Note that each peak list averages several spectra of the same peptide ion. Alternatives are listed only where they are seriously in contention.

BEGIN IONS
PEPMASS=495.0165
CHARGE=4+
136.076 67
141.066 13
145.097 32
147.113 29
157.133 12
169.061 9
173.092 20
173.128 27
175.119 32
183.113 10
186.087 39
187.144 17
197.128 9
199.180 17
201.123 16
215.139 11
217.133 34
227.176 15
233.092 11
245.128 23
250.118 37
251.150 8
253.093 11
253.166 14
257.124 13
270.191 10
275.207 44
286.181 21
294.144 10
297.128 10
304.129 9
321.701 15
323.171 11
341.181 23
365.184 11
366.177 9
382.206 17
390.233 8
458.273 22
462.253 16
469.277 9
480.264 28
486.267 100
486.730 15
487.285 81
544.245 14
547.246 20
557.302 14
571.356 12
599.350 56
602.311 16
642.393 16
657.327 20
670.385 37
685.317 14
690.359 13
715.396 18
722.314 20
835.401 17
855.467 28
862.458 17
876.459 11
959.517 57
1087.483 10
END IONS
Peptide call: LRSELAANYPFIDPDKK
Confidence: near certain
Elemental formula: C90H141N23O27 | Bonds covered: 13 of 16 | Source protein: UDP-N-acetylglucosamine 2-epimerase (wecB, P27828) | Species: Escherichia coli | Order taken from the database: L1-R2, S3-E4, A7-N8
Assigned peaks:
- 486.27: b4
- 487.29: y4
- 136.08: immonium Y
- 959.52: y8
- 599.35: b5
- 275.21: y2
- 186.09: AN internal
- 670.39: b6
- 217.13: PF-CO internal
- 147.11: y1
- 480.26: y8++
- 855.47: b8
- 245.13: PF internal
- 341.18: PDK internal
- 458.27: a4
- 715.40: y6
- 862.46: y7
- 642.39: a6
- 602.31: y5
- 685.32: PFIDPD internal
- 253.17: b2-NH3
- 257.12: AAN internal
- 571.36: a5
- 270.19: b2
- 469.28: y4-H2O
- 390.23: y3

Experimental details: Organism: Escherichia coli. The spectra were recorded with HCD fragmentation.